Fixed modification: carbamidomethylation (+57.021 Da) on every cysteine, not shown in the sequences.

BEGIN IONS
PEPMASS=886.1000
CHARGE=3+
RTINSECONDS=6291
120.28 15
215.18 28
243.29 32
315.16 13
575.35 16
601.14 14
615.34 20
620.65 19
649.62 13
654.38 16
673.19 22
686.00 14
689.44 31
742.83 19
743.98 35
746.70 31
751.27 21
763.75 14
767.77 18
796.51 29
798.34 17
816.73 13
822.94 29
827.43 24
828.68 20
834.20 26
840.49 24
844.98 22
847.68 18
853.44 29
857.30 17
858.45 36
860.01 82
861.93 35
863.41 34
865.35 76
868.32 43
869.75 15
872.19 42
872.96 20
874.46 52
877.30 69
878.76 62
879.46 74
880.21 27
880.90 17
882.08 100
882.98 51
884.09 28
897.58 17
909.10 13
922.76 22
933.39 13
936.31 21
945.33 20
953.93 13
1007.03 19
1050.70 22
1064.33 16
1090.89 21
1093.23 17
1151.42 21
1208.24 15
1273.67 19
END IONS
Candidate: IELSNSFTAVASYLHYWSPEWR 0.90
PTMs: none; Chemical formula: C125H174N30O35; Calculated mass: 2655.2758 Da; Mass error: +0.9 ppm; Organism: Methylorubrum extorquens; Observed mass: 2655.278 Da; Residues whose order the peaks leave open: I1-E2, S4-N5, T8-A9, A11-Y13, L14-R22
What each peak is:
| m/z | ion |
|---|---|
| 243.29 | b2 |
| 215.18 | a2 |
| 880.21 | parent-H2O+++ |
| 1050.70 | y17++ |
| 1151.42 | y19++ |
| 1273.67 | y9 |
| 1007.03 | y16++ |
| 847.68 | y13++ |
| 798.34 | y12++ |
| 120.28 | imm(F) |
| 933.39 | y15++ |

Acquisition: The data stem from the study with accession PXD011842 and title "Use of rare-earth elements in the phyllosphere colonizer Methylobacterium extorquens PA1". The sample comes from Methylorubrum extorquens PA1. Sample conditions: strain: PA1; material: bacterial cells; setting: in planta (Arabidopsis thaliana phyllosphere). Enzyme used for proteolysis: trypsin. Acquisition details: instrument Orbitrap Fusion, fragmentation HCD. Fragments were measured at unit resolution, so match them within 0.5 m/z.